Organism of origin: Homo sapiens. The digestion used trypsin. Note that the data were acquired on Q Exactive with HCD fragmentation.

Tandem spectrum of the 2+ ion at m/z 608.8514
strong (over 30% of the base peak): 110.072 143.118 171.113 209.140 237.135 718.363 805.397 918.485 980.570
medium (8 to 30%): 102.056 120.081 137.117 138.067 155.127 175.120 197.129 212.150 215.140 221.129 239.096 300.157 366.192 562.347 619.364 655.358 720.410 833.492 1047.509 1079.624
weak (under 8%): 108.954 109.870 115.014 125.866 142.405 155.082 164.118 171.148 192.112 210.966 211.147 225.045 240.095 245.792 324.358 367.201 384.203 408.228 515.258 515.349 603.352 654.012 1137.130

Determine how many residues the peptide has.
Residue count: 12.

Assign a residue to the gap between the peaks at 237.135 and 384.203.
The gap equals 147.068 and corresponds to phenylalanine (F), which has a residue mass of 147.068.

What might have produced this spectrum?
HVFLTGPPGVGK(+8.01)
Estimated confidence: 99%

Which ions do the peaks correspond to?
imm H (110.072); imm F (120.081); y1-H2O (137.117); int. GP (155.082); y1 (155.127); int. LT-H2O (197.129); a2 (209.140); y2 (212.150); int. LT (215.140); b2 (237.135); b3-H2O (366.192); b3 (384.203); y6 (562.347); y7 (619.364); b6 (655.358); y8 (720.410); y9 (833.492); y10 (980.570); y11 (1079.624)

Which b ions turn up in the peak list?
b2, b3 and b6.

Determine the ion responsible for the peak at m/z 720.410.
That's y8 at m/z 720.410, in other words the last 8 residues (TGPPGVGK), charge 1+.

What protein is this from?
Cancer-related nucleoside-triphosphatase (NTPCR, Q9BSD7), residues 4 to 15.